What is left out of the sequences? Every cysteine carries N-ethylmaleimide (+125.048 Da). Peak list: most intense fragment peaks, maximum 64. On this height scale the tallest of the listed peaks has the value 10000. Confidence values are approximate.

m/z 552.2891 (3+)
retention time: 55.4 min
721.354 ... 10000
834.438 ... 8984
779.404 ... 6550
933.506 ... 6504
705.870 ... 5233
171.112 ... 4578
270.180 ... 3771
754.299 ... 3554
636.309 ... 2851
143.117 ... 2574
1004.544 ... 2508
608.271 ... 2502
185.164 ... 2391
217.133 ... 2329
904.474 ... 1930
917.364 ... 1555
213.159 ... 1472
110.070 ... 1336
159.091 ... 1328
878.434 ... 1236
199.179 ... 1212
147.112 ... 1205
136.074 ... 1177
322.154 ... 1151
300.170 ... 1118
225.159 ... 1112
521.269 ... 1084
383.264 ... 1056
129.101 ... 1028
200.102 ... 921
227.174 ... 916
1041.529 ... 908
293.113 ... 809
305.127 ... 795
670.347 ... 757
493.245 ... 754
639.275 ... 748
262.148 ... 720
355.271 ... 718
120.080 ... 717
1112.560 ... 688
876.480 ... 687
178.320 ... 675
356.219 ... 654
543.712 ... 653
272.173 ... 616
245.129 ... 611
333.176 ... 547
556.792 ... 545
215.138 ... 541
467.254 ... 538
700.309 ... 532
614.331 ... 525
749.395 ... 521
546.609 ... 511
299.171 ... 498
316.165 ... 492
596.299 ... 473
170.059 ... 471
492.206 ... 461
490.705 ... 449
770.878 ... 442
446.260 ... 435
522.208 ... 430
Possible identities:
#1 PFANIAHGNSSILADK, almost certain, 99%
Mass error: -1.2 ppm | Share of listed intensity explained: 27% | Precursor neutral mass: 1653.845 Da | Cleavage: one end was not made by the enzyme
What each peak is: y1 = 147.112 | y3 = 333.176 | y4 = 446.260 | y9 = 904.474 | y10 = 1041.529 | y10^2 = 521.269 | y11 = 1112.560 | y11^2 = 556.792 | y13^2 = 670.347 | y14^2 = 705.870 | y15^2 = 779.404 | b2 = 245.129 | b3 = 316.165 | b6 = 614.331 | y1-18 = 129.101 | b12-18^2 = 596.299 | a2 = 217.133 | precursor-17^3 = 546.609 | int ANI = 299.171 | immonium H = 110.070 | immonium F = 120.080

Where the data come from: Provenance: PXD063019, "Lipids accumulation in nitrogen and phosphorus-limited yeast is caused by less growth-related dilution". Species listed for the study: Yarrowia lipolytica and Rhodotorula toruloides. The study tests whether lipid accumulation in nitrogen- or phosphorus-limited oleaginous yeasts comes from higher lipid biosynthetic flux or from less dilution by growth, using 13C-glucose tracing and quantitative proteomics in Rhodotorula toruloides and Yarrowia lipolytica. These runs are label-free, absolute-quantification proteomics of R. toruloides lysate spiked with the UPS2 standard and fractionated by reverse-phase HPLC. Protease: trypsin. Peptide fragmentation: HCD.